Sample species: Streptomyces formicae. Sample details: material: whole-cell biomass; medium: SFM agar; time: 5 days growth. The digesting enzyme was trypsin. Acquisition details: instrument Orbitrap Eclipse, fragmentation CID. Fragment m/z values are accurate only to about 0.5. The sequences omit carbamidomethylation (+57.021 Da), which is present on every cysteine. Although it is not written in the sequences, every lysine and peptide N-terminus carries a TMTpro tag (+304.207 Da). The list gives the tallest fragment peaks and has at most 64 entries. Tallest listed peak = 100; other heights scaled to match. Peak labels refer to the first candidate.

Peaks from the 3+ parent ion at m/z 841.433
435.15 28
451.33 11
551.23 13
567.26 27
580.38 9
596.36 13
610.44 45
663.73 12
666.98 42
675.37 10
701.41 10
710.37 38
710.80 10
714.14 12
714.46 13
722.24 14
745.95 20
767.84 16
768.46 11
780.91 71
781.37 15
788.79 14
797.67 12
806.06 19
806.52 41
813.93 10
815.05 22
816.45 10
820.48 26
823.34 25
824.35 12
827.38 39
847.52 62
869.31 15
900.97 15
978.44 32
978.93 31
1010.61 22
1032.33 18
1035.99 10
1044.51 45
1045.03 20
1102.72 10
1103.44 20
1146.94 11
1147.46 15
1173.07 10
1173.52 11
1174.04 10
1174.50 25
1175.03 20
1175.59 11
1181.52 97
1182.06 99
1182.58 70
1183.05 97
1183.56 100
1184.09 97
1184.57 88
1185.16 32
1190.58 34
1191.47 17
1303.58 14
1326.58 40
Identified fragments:
m/z 435.15: y3+ +MER
m/z 722.24: y6+ +ATD
m/z 869.31: y7+ +F
m/z 1032.33: y8+ +Y
m/z 1103.44: y9+ +A
m/z 1190.58: y10+ +S
m/z 1303.58: y11+ +I
m/z 978.44: y14++ +KGY
m/z 567.26: b2+ +FD
m/z 610.44: b5++ +KGY
m/z 666.98: b6++ +I
m/z 710.37: b7++ +S
m/z 745.95: b8++ +A
m/z 827.38: b9++ +Y
m/z 900.97: b10++ +F
m/z 1044.51: b13++ +ATD
m/z 1174.50: b15++ +ME
m/z 1191.47: y10+ isotope
Best hit: FDKGYISAYFATDMER
Confidence: 0.99
Mods: only the fixed ones; Monoisotopic mass: 2521.2808 Da; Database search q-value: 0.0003; Residues whose order the peaks leave open: F1-D2, K3-Y5, A11-D13, M14-E15